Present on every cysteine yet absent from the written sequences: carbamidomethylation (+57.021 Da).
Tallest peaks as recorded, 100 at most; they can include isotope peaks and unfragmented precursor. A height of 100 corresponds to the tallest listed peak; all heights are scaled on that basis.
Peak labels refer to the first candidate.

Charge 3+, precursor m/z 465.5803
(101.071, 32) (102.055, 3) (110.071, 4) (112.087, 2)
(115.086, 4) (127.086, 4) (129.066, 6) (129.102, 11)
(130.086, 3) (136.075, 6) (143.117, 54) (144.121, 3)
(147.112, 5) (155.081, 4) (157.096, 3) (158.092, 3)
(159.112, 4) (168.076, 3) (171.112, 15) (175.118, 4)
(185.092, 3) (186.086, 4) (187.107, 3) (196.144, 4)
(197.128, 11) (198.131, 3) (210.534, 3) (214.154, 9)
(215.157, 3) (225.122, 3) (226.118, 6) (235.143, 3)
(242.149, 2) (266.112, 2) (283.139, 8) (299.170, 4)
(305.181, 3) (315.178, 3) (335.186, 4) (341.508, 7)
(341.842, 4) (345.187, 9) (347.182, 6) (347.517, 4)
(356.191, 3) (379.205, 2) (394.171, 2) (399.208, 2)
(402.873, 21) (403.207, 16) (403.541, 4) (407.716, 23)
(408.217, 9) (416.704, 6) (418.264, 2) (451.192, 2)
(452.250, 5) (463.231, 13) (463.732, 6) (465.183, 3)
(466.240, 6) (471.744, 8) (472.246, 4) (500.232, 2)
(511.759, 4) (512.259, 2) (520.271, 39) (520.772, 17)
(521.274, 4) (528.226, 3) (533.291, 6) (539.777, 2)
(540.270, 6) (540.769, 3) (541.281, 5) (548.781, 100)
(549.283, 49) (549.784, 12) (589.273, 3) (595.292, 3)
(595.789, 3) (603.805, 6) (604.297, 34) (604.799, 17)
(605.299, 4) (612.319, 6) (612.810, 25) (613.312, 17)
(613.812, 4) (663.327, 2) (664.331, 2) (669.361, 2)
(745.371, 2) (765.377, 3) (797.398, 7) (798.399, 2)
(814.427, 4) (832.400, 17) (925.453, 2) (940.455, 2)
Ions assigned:
mz,ion
548.781,y11++
143.117,a2
549.283,y11++ 13C
520.271,y10++
604.297,y12-NH3++
101.071,imm(Q)
612.810,y12++
407.716,y8++
613.312,y12++ 13C
604.799,y12-NH3++ 13C
520.772,y10++ 13C
171.112,b2
463.231,y9-NH3++
549.784,y11++ 13C2
408.217,y8++ 13C
214.154,LQ-CO internal
345.187,y3
283.139,QGP internal
471.744,y9++
797.398,y8-NH3
129.066,AG internal
226.118,PQ internal
612.319,y6-NH3
540.270,y11-NH3++
463.732,y9-NH3++ 13C
541.281,y5-NH3
613.812,y12++ 13C2
175.118,y1
521.274,y10++ 13C2
472.246,y9++ 13C
511.759,y10-NH3++
127.086,GP-CO internal
605.299,y12-NH3++ 13C2
299.170,b3
186.086,QG internal
155.081,GP internal
814.427,y8
144.121,a2 13C
540.769,y11-NH3++ 13C
158.092,y1-NH3
315.178,y6++
356.191,b4
215.157,LQ-CO internal 13C
112.087,imm(R-NH3)
798.399,y8-NH3 13C
512.259,y10-NH3++ 13C
925.453,y9-NH3
379.205,y7++
242.149,LQ internal
Candidate: GLQGPQGQAGRP(ox)GR [90%]
Mods: oxidation on P12; Precursor mass error: +1.2 ppm; Explained intensity: 72%; Backbone bonds with an ion: 9 of 13; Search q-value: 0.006; Protein: Collagen alpha-1(I) chain-like isoform X1 (LOC116299574, A0A6P8IAA5); Order taken from the database: G1-L2, A9-R11, P12-G13

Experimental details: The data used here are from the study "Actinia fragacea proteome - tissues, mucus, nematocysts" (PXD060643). Species: Actinia fragacea. The sample: extract: SDT buffer protein extract, trypsin digest. The enzyme used for digestion was trypsin. Instrument = Q Exactive HF.